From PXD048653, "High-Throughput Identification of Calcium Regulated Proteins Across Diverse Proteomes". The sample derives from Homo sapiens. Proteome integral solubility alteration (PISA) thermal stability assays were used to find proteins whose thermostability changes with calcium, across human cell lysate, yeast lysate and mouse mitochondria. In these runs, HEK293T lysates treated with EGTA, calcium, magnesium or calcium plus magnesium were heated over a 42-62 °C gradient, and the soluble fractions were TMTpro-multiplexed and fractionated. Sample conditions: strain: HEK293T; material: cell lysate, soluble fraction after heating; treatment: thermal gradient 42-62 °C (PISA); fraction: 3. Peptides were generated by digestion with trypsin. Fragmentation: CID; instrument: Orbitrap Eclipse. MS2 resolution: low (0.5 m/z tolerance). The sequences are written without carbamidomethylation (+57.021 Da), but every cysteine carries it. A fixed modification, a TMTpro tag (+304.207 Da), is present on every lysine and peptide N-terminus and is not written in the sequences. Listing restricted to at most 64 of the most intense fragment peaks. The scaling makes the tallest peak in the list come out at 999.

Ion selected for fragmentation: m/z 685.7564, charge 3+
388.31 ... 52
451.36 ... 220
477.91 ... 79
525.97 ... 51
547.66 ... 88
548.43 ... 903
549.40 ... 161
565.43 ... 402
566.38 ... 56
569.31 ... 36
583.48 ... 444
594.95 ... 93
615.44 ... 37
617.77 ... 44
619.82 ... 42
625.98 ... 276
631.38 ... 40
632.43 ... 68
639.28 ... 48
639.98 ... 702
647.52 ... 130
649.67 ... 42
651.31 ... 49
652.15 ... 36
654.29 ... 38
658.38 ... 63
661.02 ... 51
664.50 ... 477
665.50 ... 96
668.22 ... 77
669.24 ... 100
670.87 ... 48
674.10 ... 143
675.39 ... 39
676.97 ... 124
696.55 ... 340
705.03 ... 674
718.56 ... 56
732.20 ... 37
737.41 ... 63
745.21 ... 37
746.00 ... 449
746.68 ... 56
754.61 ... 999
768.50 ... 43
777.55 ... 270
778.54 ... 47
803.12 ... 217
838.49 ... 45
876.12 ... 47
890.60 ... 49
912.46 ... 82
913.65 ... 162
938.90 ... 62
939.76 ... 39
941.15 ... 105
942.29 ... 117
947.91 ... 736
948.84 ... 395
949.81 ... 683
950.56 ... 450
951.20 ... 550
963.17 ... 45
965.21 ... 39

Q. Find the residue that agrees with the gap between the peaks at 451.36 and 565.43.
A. The step is 114.07; asparagine (N) has residue mass 114.04 and matches it.

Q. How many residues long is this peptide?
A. It has 10 residues.

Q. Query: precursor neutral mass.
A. That works out to 2054.247 Da: (m/z − 1.00728) × 3.

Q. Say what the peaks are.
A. y1+ +K at 451.36; y2+ +N at 565.43; y3+ +V at 664.50; y4+ +L at 777.55; y5+ +I at 890.60; b5++ at 583.48; b6++ +I at 639.98; b7++ +L at 696.55; b8++ +V at 746.00; b9++ +N at 803.12; y3-NH3+ at 647.52; y2+ 13C at 566.38; y3+ 13C at 665.50; y4+ 13C at 778.54

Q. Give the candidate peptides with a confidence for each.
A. KCGPNILVNK - almost certain, 99%

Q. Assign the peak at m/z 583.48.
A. The ion at m/z 583.48 is b5++, corresponding to the first 5 residues (KCGPN), charge 2+.